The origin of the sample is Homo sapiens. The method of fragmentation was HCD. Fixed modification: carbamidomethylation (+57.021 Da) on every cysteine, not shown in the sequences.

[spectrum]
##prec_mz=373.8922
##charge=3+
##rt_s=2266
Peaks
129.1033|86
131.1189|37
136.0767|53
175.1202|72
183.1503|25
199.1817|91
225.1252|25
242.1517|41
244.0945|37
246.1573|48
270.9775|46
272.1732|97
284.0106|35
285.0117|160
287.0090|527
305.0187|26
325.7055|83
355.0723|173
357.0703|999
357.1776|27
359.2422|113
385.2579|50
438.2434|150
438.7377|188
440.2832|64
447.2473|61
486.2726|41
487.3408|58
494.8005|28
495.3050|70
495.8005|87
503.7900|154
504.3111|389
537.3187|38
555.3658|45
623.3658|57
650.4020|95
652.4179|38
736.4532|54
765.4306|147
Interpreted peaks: immonium Y at 136.0767, y1 at 175.1202, a2 at 199.1817, y5^2+ at 325.7055, int. LQN(deam) at 357.1776, y3 at 359.2422, y7-17^2+ at 438.7377, y7^2+ at 447.2473, y4 at 487.3408, y8^2+ at 503.7900, y5 at 650.4020, y6 at 765.4306
Candidate peptides:
- LLQN(deam)YKALR, 0.98
Mods: deamidation on N4 | Formula: C51H86N14O14 | Share of listed intensity explained: 25% | Backbone bonds with an ion: 7 of 8 | Neutral mass: 1118.655 Da | Residues the ladder does not order: A7-L8